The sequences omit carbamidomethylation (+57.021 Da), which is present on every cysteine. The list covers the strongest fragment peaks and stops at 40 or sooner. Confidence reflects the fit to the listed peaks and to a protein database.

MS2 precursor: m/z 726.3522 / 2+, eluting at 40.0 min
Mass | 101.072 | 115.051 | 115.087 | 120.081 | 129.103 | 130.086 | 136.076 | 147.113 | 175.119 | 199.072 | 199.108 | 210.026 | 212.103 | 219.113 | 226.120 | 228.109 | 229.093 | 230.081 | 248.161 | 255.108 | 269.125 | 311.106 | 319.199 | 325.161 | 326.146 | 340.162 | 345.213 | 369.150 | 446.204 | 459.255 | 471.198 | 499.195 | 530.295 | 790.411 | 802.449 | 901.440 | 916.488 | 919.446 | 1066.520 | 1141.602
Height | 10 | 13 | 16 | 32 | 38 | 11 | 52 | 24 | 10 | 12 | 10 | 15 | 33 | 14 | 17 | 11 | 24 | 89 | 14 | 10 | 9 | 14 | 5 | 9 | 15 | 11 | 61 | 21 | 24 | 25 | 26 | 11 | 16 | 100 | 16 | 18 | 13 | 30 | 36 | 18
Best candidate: GGNR(cit)FEPYANPTK (99%)
Mods: citrullination on R4; Molecular formula: C64H94N18O21; Mass error: +4.0 ppm; Explained intensity: 62%; Bond coverage: 10 of 12; Species: Homo sapiens
Identified fragments: 115.05 [b2]; 120.08 [F immonium]; 129.10 [y1-18]; 130.09 [y1-17]; 136.08 [Y immonium]; 147.11 [y1]; 199.11 [internal-PT]; 212.10 [internal-NP]; 229.09 [b3]; 248.16 [y2]; 345.21 [y3]; 369.15 [b4-17]; 446.20 [internal-PYAN]; 459.26 [y4]; 530.30 [y5]; 790.41 [y7]; 901.44 [y8-18]; 919.45 [y8]; 1066.52 [y9]

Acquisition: Species of origin: Homo sapiens. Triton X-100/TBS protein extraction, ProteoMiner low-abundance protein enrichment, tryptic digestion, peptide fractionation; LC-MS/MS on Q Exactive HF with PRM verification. Recorded for this sample: material: colon tissue; method: LC-MS/MS, Q Exactive HF. The enzyme used for digestion was trypsin. The fragments were produced by HCD.